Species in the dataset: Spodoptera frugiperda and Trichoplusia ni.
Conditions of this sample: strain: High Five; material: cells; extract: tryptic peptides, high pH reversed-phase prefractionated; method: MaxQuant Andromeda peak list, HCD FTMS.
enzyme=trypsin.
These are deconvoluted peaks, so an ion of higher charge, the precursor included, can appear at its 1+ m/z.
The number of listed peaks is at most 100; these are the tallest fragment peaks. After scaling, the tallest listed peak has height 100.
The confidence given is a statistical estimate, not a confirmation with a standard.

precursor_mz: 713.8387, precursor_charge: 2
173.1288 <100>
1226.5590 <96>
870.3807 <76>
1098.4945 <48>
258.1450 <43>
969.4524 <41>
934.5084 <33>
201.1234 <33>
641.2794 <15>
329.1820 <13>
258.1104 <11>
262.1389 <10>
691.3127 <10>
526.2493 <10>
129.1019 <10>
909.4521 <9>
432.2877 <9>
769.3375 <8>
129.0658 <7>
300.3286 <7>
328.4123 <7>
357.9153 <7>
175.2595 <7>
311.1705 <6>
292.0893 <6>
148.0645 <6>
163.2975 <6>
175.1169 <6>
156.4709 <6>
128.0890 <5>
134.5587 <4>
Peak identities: {"129.0658": "internal GA", "129.1019": "y(1)-H2O", "173.1288": "a(2)", "201.1234": "b(2)", "258.1104": "internal GAE", "258.1450": "b(3)", "262.1389": "y(2)", "311.1705": "b(4)-H2O", "329.1820": "b(4)", "526.2493": "y(4)", "641.2794": "y(5)", "769.3375": "y(6)", "870.3807": "y(7)", "969.4524": "y(8)", "1098.4945": "y(9)", "1226.5590": "y(11)"}
Best candidate: SLGAEVTQDYTDK
Confidence: 99%
Other possibilities: none
Chemical formula: C60H95N15O25
Calculated monoisotopic mass: 1425.6624 Da
Share of listed intensity explained: 81%
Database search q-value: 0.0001
Organism: Trichoplusia ni
Order taken from the database: S1-L2, Y10-T11, D12-K13